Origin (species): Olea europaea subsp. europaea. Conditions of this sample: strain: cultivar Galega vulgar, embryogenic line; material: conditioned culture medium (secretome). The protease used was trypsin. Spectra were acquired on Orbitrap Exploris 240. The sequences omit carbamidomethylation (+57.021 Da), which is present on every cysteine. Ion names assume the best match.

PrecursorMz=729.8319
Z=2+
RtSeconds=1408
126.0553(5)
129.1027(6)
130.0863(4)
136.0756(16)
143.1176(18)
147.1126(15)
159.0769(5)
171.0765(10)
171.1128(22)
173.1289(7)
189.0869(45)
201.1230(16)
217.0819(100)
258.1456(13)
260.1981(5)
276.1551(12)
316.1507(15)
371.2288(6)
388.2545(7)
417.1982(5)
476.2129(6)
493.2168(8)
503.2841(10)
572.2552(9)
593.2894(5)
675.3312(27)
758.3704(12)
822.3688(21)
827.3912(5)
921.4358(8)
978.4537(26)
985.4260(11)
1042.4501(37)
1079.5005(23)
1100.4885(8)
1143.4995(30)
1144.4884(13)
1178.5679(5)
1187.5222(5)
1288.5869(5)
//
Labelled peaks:
- y1, 147.1126
- y2, 260.1981
- y3, 388.2545
- y4, 503.2841
- y6, 675.3312
- y7, 822.3688
- y8, 985.4260
- y8(2+), 493.2168
- y9, 1042.4501
- y10, 1143.4995
- y10(2+), 572.2552
- b2, 217.0819
- b3, 316.1507
- b4, 417.1982
- y1-H2O, 129.1027
- y1-NH3, 130.0863
- y3-NH3, 371.2288
- y7-CH4SO, 758.3704
- y8-CH4SO, 921.4358
- y9-CH4SO, 978.4537
- y10-CH4SO, 1079.5005
- y11-CH4SO, 1178.5679
- a2, 189.0869
- int TG, 159.0769
- int VT-CO, 173.1289
- int VT, 201.1230
- int VTG, 258.1456
- immonium Y, 136.0756
Candidate: SEVTGYM(ox)GDDQLK
Match confidence: 90%
Formula: C60H95N15O25S
Calculated mass: 1457.6344 Da
Precursor error: +10.2 ppm
Matched intensity: 81%
Bonds covered: 10 of 12